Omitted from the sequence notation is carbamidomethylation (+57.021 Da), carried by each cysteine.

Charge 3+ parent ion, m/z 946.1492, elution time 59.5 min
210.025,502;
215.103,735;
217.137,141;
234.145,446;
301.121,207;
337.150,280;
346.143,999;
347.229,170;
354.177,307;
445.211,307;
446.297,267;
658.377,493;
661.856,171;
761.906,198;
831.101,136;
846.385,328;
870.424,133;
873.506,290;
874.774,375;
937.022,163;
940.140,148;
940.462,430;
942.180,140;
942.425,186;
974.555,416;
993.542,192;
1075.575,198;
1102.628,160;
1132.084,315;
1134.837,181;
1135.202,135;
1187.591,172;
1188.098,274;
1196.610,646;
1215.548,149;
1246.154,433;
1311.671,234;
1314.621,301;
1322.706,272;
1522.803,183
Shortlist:
1) DVMVENYNHLVSLGYQTSKPDVLSK | confident, 99%
PTMs: none
Molecular formula: C125H198N32O41S
Bond coverage: 15 of 24
Protein match: Zinc finger protein 614 (ZNF614, Q8N883)
Organism: Homo sapiens
Residues whose order the peaks leave open: D1-V2, N6-Y7, N8-L10, S12-L13, G14-Y15, S18-K19, P20-D21, S24-K25
Peak identities:
* 346.143 = b3
* 215.103 = b2
* 1196.610 = y21++
* 658.377 = y6
* 234.145 = y2
* 1246.154 = y22++
* 940.462 = p-NH3+++
* 974.555 = y9
* 874.774 = y23+++
* 1132.084 = y20++
* 445.211 = b4
* 1314.621 = b11
* 873.506 = y8
* 1188.098 = y21-NH3++
* 1322.706 = y12
* 446.297 = y4
* 1311.671 = y23++
* 761.906 = y14++
* 993.542 = y18++
* 1522.803 = y14
* 1187.591 = y21-H2O++
* 661.856 = y12++
* 347.229 = y3
* 1102.628 = y10
* 1215.548 = b10
* 940.140 = p-H2O+++
* 831.101 = y22+++

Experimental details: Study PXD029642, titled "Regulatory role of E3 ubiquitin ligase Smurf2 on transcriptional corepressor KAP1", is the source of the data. The sample is from Homo sapiens. Sample details: strain: HEK293T; material: cells; genotype: FLAG-KAP1 overexpression. Digestion was done with trypsin. Instrument used: Q Exactive. Fragmentation used: HCD.